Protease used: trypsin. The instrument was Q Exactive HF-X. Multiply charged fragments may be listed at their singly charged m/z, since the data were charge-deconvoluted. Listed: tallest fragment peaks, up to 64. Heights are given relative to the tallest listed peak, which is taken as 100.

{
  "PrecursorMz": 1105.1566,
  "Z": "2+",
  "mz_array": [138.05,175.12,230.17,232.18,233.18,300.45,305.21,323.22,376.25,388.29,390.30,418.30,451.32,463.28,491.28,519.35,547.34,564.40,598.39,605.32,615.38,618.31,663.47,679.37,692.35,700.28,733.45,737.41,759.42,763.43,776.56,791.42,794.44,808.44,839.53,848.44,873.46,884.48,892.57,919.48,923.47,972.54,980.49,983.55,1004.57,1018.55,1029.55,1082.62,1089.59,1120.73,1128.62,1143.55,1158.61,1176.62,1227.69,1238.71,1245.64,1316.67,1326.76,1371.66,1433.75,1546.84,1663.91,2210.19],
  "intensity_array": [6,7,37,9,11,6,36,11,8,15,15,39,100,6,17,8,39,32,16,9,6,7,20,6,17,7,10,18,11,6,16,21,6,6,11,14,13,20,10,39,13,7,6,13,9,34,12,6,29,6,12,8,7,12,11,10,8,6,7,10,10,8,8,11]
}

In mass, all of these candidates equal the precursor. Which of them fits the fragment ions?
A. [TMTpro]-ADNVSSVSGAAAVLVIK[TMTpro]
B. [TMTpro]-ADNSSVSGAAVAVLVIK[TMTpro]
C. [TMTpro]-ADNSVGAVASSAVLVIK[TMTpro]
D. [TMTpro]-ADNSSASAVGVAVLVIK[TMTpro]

[TMTpro]-ADNSVGAVASSAVLVIK[TMTpro], listed as C. The b and y ions that match come to 10 for A, 10 for B, 17 for C and 10 for D.

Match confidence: very strong
Ion assignments: [(305.21, "whole tag"), (376.25, "b1"), (451.32, "y1"), (463.28, "a2"), (491.28, "b2"), (564.40, "y2"), (605.32, "b3"), (663.47, "y3"), (692.35, "b4"), (763.43, "a5"), (776.56, "y4"), (791.42, "b5"), (848.44, "b6"), (919.48, "b7"), (1018.55, "b8"), (1089.59, "b9"), (1120.73, "y8"), (1158.61, "b10-H2O"), (1176.62, "b10"), (1245.64, "b11-H2O"), (1316.67, "b12-H2O"), (1433.75, "b13"), (1546.84, "b14")]